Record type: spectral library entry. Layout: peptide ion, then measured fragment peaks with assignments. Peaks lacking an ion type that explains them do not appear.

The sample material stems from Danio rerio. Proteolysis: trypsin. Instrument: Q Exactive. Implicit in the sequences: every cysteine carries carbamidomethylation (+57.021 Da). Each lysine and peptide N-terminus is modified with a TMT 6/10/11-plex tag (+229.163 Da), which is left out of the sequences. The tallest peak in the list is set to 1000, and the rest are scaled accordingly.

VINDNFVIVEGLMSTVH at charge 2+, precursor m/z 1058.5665
104.053; 51 (imm(M))
110.072; 352 (imm(H))
120.081; 89 (imm(F))
156.077; 1000 (y1)
230.171; 251 (intact tag)
255.145; 66 (y2)
301.245; 62 (a1)
329.238; 278 (b1)
356.194; 56 (y3)
442.325; 79 (b2)
671.394; 241 (b4)
785.435; 310 (b5)
932.506; 529 (b6)
1031.572; 534 (b7)
1144.653; 225 (b8)
Est. probability: 99%

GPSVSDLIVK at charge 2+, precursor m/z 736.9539
230.170; 1000 (intact tag)
259.197; 32 (a1)
287.192; 87 (b1)
376.276; 412 (y1)
443.282; 25 (a3)
471.277; 135 (b3)
475.346; 218 (y2)
542.351; 101 (a4)
570.345; 101 (b4)
588.427; 137 (y3)
657.378; 28 (b5)
701.514; 154 (y4)
754.393; 29 (b6-18)
772.404; 472 (b6)
816.537; 27 (y5)
857.495; 32 (a7)
885.487; 207 (b7)
903.574; 76 (y6)
998.572; 166 (b8)
Est. probability: 99%